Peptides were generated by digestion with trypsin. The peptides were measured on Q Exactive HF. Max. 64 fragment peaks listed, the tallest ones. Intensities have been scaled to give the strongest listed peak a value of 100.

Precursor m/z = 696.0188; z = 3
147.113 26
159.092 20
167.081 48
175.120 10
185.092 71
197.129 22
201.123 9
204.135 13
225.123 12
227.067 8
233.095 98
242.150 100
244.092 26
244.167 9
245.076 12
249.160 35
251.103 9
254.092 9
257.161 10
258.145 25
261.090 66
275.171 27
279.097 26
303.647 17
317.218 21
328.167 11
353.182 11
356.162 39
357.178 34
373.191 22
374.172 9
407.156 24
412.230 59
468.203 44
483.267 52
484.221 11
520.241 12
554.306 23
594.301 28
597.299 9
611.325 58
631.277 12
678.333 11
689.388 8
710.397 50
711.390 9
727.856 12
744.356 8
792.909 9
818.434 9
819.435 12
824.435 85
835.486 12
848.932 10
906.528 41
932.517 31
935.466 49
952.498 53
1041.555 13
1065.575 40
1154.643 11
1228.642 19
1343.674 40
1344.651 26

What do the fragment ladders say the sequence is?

The precursor m/z of 696.0188 at charge 3+ translates to a neutral mass of 2085.035 Da.

y fragments, read from the C-terminus, starting with one water and one proton (19.018):
y1 147.113: +128.095 = K
y2 275.171: +128.058 = Q
y3 412.230: +137.059 = H
y4 483.267: +71.037 = A
y5 611.325: +128.058 = Q
y6 710.397: +99.072 = V
y7 824.435: +114.038 = N
y8 952.498: +128.063 = Q
y9 1065.575: +113.077 = L/I
y10 1228.642: +163.067 = Y
y11 1343.674: +115.032 = D
The gap from the last y ion to the whole peptide (MH+) is 742.37, which corresponds to an open gap

b series from the N-terminal end, starting value H+ (1.007):
b2 261.090: +260.083 = a gap that may be E + M (this step gives no order)
b3 374.172: +113.082 = L/I

Given the precursor mass, the b ion at 374.172 and the y ion at 1343.674 break bonds that are 369.20 apart: an open gap

Putting the steps together: (260.083 Da)L(369.20 Da)DYLQNVQAHQK. This is not a full sequence. L is written for L/I.

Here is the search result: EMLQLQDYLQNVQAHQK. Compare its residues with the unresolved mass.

260.083 Da is EM, whose residues add up to 260.083.
369.20 Da is QLQ, whose residues add up to 369.201.
The whole peptide comes to 2085.031 Da, against 2085.035 measured.

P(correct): 99%
Interpreted peaks: 147.113 y1, 275.171 y2, 412.230 y3, 483.267 y4, 611.325 y5, 710.397 y6, 824.435 y7, 952.498 y8, 1065.575 y9, 1228.642 y10, 1343.674 y11, 792.909 y13++, 261.090 b2, 374.172 b3, 257.161 y2-H2O, 258.145 y2-NH3, 594.301 y5-NH3, 935.466 y8-NH3, 727.856 y12-NH3++, 356.162 b3-H2O, 484.221 b4-H2O, 233.095 a2, 242.150 internal LQ, 244.092 internal QD, 251.103 internal DY-CO, 279.097 internal DY, 357.178 internal LQD, 373.191 internal MLQ, 407.156 internal QDY, 520.241 internal LQDY